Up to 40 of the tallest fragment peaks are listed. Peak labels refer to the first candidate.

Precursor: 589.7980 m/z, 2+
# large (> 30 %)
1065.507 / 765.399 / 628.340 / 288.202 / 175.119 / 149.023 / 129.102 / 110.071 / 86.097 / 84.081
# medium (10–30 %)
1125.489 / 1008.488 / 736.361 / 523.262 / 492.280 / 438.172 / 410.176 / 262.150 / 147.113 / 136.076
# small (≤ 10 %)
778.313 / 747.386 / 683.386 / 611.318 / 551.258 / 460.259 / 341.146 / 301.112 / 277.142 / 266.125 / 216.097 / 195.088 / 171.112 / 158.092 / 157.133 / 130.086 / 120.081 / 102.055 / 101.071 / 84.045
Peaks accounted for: 175.119 (y1 +R), 288.202 (y2 +I), 628.340 (y5 +PNE), 765.399 (y6 +H), 1008.488 (y9 +GGE), 1065.507 (y10 +G), 171.112 (b2 +IG), 551.258 (b6), 158.092 (y1-NH3), 611.318 (y5-NH3), 747.386 (y6-H2O), 523.262 (a6), 301.112 (internal GGGE), 341.146 (internal PNE), 84.045 (Imm-E-H2O), 86.097 (Imm-L/I), 102.055 (Imm-E), 110.071 (Imm-H)
Match: IGGGEHPNEIR
Posterior probability: 99%
Not ruled out: none found
Theoretical neutral mass: 1177.5840 Da | Precursor mass error: -2.2 ppm | Matched intensity: 63% | Cleavages seen: 6 of 10 | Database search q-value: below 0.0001 | Protein: dolichyl-diphosphooligosaccharide--protein glycotransferase (G4LZ93) | Location: 645-655 | Precursor neutral mass: 1177.581 Da | Order not fixed by the main ion series: G3-E5, P7-E9

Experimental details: Sample species: Schistosoma mansoni. Recorded for this sample: material: male posterior third (back end); time: adult, 45 days after mouse infection; sex: male. The peptides result from digestion with trypsin.